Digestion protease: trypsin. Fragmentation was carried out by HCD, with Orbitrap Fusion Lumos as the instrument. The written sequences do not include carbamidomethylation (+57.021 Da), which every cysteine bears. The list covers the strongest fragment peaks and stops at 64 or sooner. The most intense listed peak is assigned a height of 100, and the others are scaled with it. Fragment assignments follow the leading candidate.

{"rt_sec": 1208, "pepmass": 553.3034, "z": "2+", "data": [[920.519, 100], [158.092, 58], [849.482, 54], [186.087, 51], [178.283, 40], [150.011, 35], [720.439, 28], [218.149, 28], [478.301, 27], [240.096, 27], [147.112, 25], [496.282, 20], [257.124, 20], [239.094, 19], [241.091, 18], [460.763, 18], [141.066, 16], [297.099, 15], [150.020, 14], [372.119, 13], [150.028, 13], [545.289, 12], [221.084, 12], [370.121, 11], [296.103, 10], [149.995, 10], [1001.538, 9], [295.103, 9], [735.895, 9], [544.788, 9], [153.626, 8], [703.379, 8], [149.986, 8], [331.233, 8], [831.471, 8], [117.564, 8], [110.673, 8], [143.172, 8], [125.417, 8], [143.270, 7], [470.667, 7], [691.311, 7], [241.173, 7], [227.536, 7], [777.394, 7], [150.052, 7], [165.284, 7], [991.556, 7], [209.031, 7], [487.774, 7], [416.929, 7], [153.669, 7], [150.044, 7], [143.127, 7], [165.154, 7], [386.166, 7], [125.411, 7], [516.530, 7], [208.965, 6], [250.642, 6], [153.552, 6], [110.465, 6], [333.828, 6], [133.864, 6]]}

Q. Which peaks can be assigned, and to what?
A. y1 147.112, y2 218.149, y3 331.233, y4 478.301, y5 720.439, y6 849.482, y7 920.519, y7++ 460.763, y8 991.556, y8++ 496.282, b2 186.087, b3 257.124, b4 386.166, y6-H2O 831.471, b3-NH3 240.096, a2 158.092, precursor-NH3++ 544.788

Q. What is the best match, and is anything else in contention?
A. NAAEK(gg)FLAK
Est. probability: 99%
Not ruled out: none in contention

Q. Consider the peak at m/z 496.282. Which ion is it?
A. m/z 496.282 is labelled y8++, which refers to the last 8 residues (AAEKFLAK), charge 2+.

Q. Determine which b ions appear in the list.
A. b2, b3 and b4.

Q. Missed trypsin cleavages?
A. Missed cleavages: none.